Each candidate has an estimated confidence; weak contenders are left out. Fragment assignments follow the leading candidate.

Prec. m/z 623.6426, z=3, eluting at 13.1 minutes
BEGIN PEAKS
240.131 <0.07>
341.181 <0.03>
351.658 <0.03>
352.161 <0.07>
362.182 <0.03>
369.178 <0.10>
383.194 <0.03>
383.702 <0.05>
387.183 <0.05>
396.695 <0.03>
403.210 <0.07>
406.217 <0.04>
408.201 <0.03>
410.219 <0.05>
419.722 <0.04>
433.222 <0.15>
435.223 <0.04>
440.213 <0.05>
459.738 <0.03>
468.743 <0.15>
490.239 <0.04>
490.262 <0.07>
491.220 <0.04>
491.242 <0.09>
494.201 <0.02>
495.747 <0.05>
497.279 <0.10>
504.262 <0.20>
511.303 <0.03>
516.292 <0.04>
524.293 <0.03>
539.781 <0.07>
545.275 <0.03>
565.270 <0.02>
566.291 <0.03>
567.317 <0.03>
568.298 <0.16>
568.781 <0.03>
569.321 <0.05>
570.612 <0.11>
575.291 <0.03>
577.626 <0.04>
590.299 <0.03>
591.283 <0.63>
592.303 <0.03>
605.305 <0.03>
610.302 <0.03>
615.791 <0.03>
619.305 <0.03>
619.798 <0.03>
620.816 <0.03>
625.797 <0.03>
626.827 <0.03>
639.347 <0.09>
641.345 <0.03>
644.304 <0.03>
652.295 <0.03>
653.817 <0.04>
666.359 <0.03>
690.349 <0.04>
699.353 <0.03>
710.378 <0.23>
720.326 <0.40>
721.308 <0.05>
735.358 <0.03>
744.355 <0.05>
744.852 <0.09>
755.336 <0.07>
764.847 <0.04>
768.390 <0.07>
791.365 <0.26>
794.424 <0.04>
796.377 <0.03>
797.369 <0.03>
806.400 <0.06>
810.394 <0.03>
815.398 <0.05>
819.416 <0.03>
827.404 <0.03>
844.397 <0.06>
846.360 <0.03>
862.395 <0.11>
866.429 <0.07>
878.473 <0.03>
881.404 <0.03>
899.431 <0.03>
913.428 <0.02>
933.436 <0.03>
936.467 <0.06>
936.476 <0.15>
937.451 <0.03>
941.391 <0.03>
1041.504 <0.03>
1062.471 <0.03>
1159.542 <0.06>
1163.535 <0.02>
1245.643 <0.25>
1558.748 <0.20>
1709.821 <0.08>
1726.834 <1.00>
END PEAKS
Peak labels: b3 at 240.13; y7-H2O++ at 351.66; internal-PAAE at 369.18; y8-H2O++ at 387.18; y4 at 403.21; internal-PEAAA at 440.21; b10-H2O++ at 459.74; b10++ at 468.74; y5 at 490.24; b11-NH3++ at 495.75; b11++ at 504.26; b12++ at 539.78; b13-H2O++ at 566.29; b13++ at 575.29; y6 at 591.28; y13++ at 615.79; b7 at 639.35; b15++ at 690.35; b8 at 710.38; y7 at 720.33; y15-H2O++ at 735.36; y15++ at 744.36; y15++ iso1 at 744.85; y8 at 791.37; y17-H2O++ at 806.40; b18-H2O++ at 810.39; y17++ at 815.40; y9-H2O at 844.40; y9 at 862.40; y19++ at 899.43; y10 at 933.44; b10 at 936.48; y11 at 1062.47; y12 at 1159.54; y16 at 1558.75; y18-NH3 at 1709.82; y18 at 1726.83
Best candidate: AAPAAEKAPEAAAETSNGGR
Estimated confidence: 99%
Competing matches: none in contention
PTMs: none
Formula: C76H125N25O30
Calculated mass: 1867.9024 Da
Intensity explained: 62%
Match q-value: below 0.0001
Source protein: Dihydrolipoamide acetyltransferase component of pyruvate dehydrogenase complex (Fjoh_1552, A5FJN7)
Position in protein: 229-248
Residues the ladder does not order: E6-K7, N17-R20

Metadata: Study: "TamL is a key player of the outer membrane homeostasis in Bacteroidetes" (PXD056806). The analysed material came from Flavobacterium johnsoniae. Proteins were subjected to digestion with trypsin. Acquired on timsTOF Pro.